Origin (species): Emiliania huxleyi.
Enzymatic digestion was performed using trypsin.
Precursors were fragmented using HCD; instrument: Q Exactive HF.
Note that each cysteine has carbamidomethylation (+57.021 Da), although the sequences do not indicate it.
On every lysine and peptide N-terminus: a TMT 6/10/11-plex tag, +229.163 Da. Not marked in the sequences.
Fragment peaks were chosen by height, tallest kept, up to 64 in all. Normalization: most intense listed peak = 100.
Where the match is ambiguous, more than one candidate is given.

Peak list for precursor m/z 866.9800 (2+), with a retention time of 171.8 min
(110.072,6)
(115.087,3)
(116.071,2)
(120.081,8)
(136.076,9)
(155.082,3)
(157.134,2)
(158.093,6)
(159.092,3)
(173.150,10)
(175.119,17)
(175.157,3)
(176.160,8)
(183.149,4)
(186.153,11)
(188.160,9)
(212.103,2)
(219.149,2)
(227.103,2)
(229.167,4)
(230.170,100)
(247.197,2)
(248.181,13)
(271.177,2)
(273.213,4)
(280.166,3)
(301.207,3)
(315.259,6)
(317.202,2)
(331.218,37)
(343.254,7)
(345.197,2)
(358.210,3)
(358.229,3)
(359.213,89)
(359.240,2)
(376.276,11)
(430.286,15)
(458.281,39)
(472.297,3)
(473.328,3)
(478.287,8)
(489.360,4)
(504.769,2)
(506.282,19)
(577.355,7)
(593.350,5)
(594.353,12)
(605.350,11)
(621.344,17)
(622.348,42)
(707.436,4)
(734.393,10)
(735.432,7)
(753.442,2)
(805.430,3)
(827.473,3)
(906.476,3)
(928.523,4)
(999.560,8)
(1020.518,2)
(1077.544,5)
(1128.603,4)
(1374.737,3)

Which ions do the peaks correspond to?
y1 at 175.119; y3 at 359.240; y9 at 827.473; y10 at 928.523; y11 at 999.560; y12 at 1128.603; b1 at 359.213; b2 at 506.282; b3 at 605.350; b4 at 734.393; b5 at 805.430; b6 at 906.476; b8 at 1020.518; b9 at 1077.544; y1-NH3 at 158.093; y2-NH3 at 271.177; a1 at 331.218; a2 at 478.287; a3 at 577.355; internal GGP at 212.103; F immonium at 120.081; intact tag at 230.170

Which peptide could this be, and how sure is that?
- EFVEATGGGPLSALR [99%]

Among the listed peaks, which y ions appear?
y1, y3, y9, y10, y11 and y12.

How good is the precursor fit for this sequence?
Using the theoretical m/z of 866.9752, one obtains an error of +5.5 ppm.

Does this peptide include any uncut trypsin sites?
None present.